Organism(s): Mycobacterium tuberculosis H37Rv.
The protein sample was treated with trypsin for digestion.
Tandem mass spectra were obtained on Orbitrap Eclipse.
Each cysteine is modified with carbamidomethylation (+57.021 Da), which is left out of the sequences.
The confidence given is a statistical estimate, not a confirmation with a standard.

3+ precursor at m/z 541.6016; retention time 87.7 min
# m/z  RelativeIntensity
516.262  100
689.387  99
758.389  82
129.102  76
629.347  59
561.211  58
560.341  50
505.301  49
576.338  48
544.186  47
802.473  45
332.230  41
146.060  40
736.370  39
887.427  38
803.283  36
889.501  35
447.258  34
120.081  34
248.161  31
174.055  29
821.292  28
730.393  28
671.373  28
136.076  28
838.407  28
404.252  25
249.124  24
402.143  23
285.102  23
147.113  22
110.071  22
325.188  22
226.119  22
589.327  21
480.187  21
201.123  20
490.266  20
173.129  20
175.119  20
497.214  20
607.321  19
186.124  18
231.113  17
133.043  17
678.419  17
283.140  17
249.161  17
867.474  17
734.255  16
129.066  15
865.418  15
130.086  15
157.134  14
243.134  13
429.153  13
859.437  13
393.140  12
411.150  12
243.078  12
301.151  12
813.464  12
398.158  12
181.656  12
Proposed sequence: MRLDLEECATGVTK (confidence 0.99)
Modified residues: only the fixed ones
Chemical formula: C66H115N19O24S2
Calculated mass: 1621.7804 Da
Cleavages seen: 10 of 13
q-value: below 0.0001
Protein: Chaperone protein DnaJ 2 (dnaJ2, P9WNV7)
Position in protein: 122-135
Organism: Mycobacterium tuberculosis
Residues whose order the peaks leave open: M1-L3, G11-V12
Labelled peaks: b4 at 516.262, b6 at 758.389, y1-H2O at 129.102, b5 at 629.347, y5 at 505.301, y6 at 576.338, y7 at 736.370, b7 at 887.427, y2 at 248.161, a6 at 730.393, y4 at 404.252, y1 at 147.113, b3²⁺ at 201.123, immonium C(cam) at 133.043, y8 at 865.418, y1-NH3 at 130.086, a7 at 859.437